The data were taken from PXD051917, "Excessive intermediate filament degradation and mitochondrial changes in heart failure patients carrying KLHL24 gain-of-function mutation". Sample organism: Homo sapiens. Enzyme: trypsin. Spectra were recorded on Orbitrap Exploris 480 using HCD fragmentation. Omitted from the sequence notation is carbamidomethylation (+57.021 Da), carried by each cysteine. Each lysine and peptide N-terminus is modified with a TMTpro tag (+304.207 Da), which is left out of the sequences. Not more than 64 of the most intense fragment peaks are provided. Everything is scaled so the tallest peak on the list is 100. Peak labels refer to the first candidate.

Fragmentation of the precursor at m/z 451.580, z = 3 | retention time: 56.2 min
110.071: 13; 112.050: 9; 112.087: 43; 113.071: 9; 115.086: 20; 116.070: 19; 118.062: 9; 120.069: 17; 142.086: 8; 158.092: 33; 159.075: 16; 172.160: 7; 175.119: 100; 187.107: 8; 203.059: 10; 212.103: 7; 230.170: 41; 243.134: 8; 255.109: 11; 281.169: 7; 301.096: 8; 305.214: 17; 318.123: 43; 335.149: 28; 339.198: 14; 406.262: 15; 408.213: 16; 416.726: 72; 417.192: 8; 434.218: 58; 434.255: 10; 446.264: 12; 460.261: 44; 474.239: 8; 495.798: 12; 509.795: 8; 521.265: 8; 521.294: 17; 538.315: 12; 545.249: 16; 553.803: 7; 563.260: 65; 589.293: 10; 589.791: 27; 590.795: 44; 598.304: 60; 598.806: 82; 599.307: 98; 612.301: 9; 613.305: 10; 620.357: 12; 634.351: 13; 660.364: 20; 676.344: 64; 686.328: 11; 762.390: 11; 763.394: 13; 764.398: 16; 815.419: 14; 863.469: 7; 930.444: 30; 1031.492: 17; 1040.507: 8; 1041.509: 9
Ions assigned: 175.119 y1 +R; 335.149 y2 +C; 434.218 y3 +V; 563.260 y4 +E; 676.344 y5 +L; 416.726 y6++ +R; 474.239 y7++ +D; 406.262 b1 +T; 521.294 b2 +D; 339.198 b3++ +R; 460.261 b5++ +LE; 509.795 b6++ +V; 158.092 y1-NH3; 318.123 y2-NH3; 417.192 y3-NH3; 545.249 y4-H2O; 815.419 y6-NH3; 408.213 y6-NH3++; 930.444 y7-NH3; 660.364 b3-NH3; 243.134 int(LE); 112.087 Imm-R-NH3; 305.214 tag ion
First choice: TDRLEVCR
Est. probability: 99%
Modified residues: only the fixed ones
Share of listed intensity explained: 50%
Bonds covered: 7 of 7
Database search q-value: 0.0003
Source protein: Muscleblind-like protein 1 (MBNL1, Q9NR56)
Protein positions: 179-186
Species: Homo sapiens